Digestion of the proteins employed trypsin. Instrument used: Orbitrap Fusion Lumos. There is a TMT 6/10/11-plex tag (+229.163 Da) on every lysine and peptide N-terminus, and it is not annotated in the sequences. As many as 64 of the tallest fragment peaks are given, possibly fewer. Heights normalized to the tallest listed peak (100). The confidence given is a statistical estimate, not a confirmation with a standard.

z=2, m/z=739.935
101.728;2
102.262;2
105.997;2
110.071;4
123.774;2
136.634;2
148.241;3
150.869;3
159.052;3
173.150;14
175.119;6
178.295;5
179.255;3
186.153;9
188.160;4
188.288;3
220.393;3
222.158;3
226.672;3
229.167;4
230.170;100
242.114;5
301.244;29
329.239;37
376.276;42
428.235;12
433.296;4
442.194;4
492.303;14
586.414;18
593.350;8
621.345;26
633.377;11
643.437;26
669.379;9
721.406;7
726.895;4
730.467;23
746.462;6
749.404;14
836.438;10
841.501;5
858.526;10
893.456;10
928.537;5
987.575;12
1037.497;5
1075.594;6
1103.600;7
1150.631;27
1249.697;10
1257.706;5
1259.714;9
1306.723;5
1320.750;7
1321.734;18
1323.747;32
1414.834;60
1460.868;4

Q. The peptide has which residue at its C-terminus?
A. Residue: lysine (K).

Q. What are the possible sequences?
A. VYEQSGPLK - almost certain

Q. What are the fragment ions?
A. whole tag = 230.17, int. SGP = 242.11, a1 = 301.24, b1 = 329.24, y1 = 376.28, b2 = 492.30, y3 = 586.41, a3 = 593.35, b3 = 621.35, y4 = 643.44, a4 = 721.41, y5 = 730.47, b4 = 749.40, b5 = 836.44, y6-NH3 = 841.50, y6 = 858.53, b6 = 893.46, y7 = 987.58, a8 = 1075.59, b8 = 1103.60, y8 = 1150.63